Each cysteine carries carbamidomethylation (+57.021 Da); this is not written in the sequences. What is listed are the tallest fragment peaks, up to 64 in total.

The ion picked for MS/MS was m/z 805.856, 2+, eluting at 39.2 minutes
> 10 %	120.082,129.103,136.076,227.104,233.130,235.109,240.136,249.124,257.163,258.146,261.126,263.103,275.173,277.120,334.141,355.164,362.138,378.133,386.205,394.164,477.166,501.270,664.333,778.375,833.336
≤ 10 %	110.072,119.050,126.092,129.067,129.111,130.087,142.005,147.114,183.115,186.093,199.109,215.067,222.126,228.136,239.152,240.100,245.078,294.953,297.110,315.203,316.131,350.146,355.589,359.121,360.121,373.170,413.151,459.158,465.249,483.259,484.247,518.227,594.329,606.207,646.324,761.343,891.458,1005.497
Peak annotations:
* 147.114 = y1 +K
* 275.173 = y2 +Q
* 501.270 = y4 +PE
* 664.333 = y5 +Y
* 778.375 = y6 +N
* 891.458 = y7 +L
* 1005.497 = y8 +N
* 215.067 = b2 +(ac)-GD
* 362.138 = b3 +F
* 477.166 = b4 +D
* 606.207 = b5 +E
* 833.336 = b7 +NL
* 129.103 = y1-H2O
* 130.087 = y1-NH3
* 257.163 = y2-H2O
* 258.146 = y2-NH3
* 386.205 = y3-H2O
* 483.259 = y4-H2O
* 484.247 = y4-NH3
* 646.324 = y5-H2O
* 761.343 = y6-NH3
* 459.158 = b4-H2O
* 334.141 = a3
* 199.109 = int(PE-CO)
* 227.104 = int(PE)
* 228.136 = int(NL)
* 233.130 = int(YP-CO)
* 235.109 = int(DF-CO)
* 245.078 = int(DE)
* 261.126 = int(YP)
* 263.103 = int(DF)
* 355.164 = int(PEQ)
* 359.121 = int(DEN)
* 378.133 = int(DFD)
* 518.227 = int(YPEQ)
* 120.082 = Imm-F
* 136.076 = Imm-Y
Proposed peptides: {"(ac)-GDFDENLNYPEQK": "99%"}
Mods: acetylation on the N-terminus; Calculated monoisotopic mass: 1609.6896 Da; Share of listed intensity explained: 84%; Taxon: Homo sapiens; Neutral mass: 1609.697 Da; Order taken from the database: G1-D2, P10-E11

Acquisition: The sample is from Homo sapiens. The sample was digested using trypsin. The technique used to fragment the peptides was HCD.